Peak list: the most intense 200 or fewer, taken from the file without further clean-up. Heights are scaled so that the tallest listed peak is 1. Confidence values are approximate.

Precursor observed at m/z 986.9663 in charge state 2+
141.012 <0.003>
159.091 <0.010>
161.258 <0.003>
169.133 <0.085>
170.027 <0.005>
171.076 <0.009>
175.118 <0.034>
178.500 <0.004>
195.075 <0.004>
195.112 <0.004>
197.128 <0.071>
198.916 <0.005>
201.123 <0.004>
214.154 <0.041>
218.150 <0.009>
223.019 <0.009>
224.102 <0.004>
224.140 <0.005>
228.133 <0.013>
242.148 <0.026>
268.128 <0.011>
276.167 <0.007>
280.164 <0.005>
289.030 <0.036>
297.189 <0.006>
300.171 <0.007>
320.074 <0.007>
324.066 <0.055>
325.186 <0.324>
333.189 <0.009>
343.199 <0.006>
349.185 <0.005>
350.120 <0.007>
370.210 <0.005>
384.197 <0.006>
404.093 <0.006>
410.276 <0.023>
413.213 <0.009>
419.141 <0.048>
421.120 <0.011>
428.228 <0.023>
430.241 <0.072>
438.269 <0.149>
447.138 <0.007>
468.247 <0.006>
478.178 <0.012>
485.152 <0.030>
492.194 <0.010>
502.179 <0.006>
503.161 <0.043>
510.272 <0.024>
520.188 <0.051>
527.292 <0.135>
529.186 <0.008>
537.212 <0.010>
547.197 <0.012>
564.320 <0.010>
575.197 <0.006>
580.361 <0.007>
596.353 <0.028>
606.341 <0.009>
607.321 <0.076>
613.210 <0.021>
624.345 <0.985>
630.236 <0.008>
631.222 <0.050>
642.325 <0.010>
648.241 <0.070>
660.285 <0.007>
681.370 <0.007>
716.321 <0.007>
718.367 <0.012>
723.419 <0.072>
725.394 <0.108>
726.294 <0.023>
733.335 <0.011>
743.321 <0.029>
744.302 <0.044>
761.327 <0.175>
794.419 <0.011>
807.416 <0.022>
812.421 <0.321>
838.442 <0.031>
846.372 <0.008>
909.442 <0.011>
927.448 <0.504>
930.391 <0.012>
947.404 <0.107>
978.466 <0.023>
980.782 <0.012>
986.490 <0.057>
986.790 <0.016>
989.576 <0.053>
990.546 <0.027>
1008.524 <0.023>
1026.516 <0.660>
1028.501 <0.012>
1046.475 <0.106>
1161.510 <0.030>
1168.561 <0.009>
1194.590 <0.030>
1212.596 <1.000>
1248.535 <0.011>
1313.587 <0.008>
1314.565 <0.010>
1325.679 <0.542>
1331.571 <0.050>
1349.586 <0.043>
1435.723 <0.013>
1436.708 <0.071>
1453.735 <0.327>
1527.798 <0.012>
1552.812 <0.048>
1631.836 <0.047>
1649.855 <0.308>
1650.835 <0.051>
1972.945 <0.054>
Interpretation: TC(cys)PVQLWVDSTPPPGTR
Match confidence: 90%
Mods: cysteinylation on C2; Elemental formula: C85H133N23O27S2; Calculated mass: 1971.9183 Da; Protein match: Cellular tumor antigen p53 (TP53, P04637); Taxon: Homo sapiens
Peak assignments:
| m/z | ion |
|---|---|
| 159.09 | W immonium |
| 169.13 | internal PV-CO |
| 175.12 | y1 |
| 195.11 | internal PP |
| 197.13 | internal PV |
| 214.15 | internal QL-CO |
| 228.13 | internal VQ |
| 242.15 | internal QL |
| 276.17 | y2 |
| 300.17 | internal LW |
| 320.07 | internal C(cys)P |
| 324.07 | b2 |
| 325.19 | internal PVQ |
| 333.19 | y3 |
| 349.19 | internal PPPG |
| 413.21 | y4-NH3 |
| 419.14 | internal C(cys)PV |
| 421.12 | b3 |
| 428.23 | internal QLW |
| 430.24 | y4 |
| 438.27 | internal PVQL |
| 492.19 | a4 |
| 502.18 | b4-H2O |
| 520.19 | b4 |
| 527.29 | y5 |
| 547.20 | internal C(cys)PVQ |
| 607.32 | y6-NH3 |
| 624.35 | y6 |
| 630.24 | b5-H2O |
| 631.22 | b5-NH3 |
| 648.24 | b5 |
| 718.37 | y13-H2O++ |
| 723.42 | internal PVQLWV |
| 725.39 | y7 |
| 733.34 | a6 |
| 743.32 | b6-H2O |
| 744.30 | b6-NH3 |
| 761.33 | b6 |
| 794.42 | y8-H2O |
| 812.42 | y8 |
| 909.44 | y9-H2O |
| 927.45 | y9 |
| 930.39 | b7-NH3 |
| 947.40 | b7 |
| 1026.52 | y10 |
| 1046.48 | b8 |
| 1161.51 | b9 |
| 1194.59 | y11-H2O |
| 1212.60 | y11 |
| 1248.54 | b10 |
| 1325.68 | y12 |
| 1331.57 | b11-H2O |
| 1349.59 | b11 |
| 1435.72 | y13-H2O |
| 1436.71 | y13-NH3 |
| 1453.74 | y13 |
| 1552.81 | y14 |
| 1631.84 | y15-H2O |
| 1649.86 | y15 |

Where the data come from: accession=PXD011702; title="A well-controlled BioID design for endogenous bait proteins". The biological source of the sample is Homo sapiens. Sample conditions: strain: HCT116; material: cells; treatment: doxorubicin and biotin; dose: doxorubicin 1 µM; biotin 50 µM; time: 24 h; medium: McCoy's 5A with dialyzed FBS; extract: streptavidin enrichment of biotinylated proteins. The sample was digested using trypsin. Analysis was carried out on Q Exactive. Multiply charged fragments may be listed at their singly charged m/z, since the data were charge-deconvoluted.